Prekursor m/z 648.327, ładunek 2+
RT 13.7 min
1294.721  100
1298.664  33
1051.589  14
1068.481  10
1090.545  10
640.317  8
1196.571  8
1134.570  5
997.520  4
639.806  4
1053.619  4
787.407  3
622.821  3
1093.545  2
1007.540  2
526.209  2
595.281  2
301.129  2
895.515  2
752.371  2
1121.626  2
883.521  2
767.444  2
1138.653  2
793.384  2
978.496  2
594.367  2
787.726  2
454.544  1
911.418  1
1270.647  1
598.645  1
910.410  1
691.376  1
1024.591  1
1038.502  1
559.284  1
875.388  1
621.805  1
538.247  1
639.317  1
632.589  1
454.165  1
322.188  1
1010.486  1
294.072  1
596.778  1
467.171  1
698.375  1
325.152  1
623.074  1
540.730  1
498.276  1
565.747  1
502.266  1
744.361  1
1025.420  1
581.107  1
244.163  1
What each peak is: 322.188 = y2; 910.410 = y7; 1068.481 = y9; 1196.571 = y10; 744.361 = b7; 875.388 = b8; 639.317 = prec-18^2; 639.806 = prec-17^2; 911.418 = y7 M+1
Sequence: VKGTNEDMVFR
Estimated probability: 0.90
Formula: C55H90N16O18S; Share of listed intensity explained: 11%; Source protein: EGF-like repeat and discoidin I-like domain-containing protein 3 (EDIL3, O43854); Residues: 262-272; Protein's organism: Homo sapiens; Neutral mass: 1294.639 Da

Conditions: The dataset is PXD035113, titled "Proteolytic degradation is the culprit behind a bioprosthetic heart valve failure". Material from Homo sapiens was analysed. The enzyme used for digestion was trypsin. Note that the instrument was maXis.